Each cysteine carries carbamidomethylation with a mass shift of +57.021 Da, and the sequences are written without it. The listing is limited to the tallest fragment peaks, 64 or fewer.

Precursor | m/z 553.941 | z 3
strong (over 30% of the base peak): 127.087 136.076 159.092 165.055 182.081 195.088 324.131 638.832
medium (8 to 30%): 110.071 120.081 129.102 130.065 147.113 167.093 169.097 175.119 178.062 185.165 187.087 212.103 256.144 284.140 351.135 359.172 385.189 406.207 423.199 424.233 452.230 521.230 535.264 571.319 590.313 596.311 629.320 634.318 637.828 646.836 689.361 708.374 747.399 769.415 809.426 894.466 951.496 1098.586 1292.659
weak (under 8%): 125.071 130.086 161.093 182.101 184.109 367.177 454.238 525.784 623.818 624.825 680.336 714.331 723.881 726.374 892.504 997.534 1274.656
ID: GHEVTVLRPSDTWY [0.99]
Calculated monoisotopic mass: 1658.8053 Da
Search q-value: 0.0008
Specificity: one end was not made by the enzyme
Stretches of unproven order: G1-H2, T5-R8, P9-D11
Ions assigned:
y1: 182.081
b2: 195.088
b3: 324.131
b4: 423.199
b4++: 212.103
b8: 892.504
b11++: 596.311
b12: 1292.659
b12++: 646.836
b12-H2O: 1274.656
b12-H2O++: 637.828
a2: 167.093
Imm-H: 110.071
Imm-Y: 136.076
Imm-W: 159.092

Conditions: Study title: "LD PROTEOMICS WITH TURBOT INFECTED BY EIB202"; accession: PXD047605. The sample was taken from Scophthalmus maximus. Conditions of this sample: material: liver lipid droplets; time: 48 hours post-injection; treatment: PBS injection (control). Protease for the digest: trypsin. Instrument: Q Exactive HF (fragmentation by HCD).